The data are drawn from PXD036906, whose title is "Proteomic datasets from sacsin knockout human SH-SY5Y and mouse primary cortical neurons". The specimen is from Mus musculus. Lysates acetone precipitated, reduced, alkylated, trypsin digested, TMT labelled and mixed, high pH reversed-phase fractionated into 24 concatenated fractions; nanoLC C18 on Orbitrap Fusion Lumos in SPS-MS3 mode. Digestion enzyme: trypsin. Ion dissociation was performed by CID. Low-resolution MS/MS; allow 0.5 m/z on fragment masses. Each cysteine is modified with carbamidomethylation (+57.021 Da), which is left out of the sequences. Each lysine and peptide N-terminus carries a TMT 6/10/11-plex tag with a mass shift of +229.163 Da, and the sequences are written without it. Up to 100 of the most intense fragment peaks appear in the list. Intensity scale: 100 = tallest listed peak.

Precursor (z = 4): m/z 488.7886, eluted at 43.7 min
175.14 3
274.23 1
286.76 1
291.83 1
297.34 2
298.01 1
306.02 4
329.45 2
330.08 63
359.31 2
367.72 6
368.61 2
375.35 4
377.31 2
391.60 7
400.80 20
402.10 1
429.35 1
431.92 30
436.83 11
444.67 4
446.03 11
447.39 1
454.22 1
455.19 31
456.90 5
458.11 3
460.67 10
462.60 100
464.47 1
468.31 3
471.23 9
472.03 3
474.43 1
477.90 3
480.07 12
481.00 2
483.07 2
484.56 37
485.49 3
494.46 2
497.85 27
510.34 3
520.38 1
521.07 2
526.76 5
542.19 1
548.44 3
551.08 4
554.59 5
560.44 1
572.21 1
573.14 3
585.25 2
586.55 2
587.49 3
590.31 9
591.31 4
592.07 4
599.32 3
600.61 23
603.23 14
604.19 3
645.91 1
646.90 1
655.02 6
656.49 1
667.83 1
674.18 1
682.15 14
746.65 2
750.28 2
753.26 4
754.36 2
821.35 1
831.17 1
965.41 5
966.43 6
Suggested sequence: KREDLVYQSTVR
Confidence: 99%
Other contenders: none in contention
PTMs: only the fixed ones
Elemental formula: C80[13C]8H148N22[15N]2O25
Monoisotopic mass: 1951.1257 Da
Error: -0.2 ppm
Intensity explained: 52%
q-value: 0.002
Protein match: Immunoglobulin superfamily member 21 (Igsf21, Q7TNR6)
Protein positions: 91-102
Neutral mass: 1951.125 Da
Order not shown by the fragments: R2-E3, L5-V6, T10-V11
Peak annotations: {"175.14": "y1+ +R", "375.35": "y3+ +TV", "462.60": "y4+ +S", "590.31": "y5+ +Q", "753.26": "y6+ +Y", "965.41": "y8+ +LV", "587.49": "b1+ +K", "436.83": "b3++ +RE", "494.46": "b4++ +D", "600.61": "b6++ +LV", "400.80": "b6+++", "682.15": "b7++ +Y", "455.19": "b7+++", "497.85": "b8+++ +Q", "573.14": "y5-NH3+", "484.56": "prec-H2O++++", "591.31": "y5+ 13C", "754.36": "y6+ 13C"}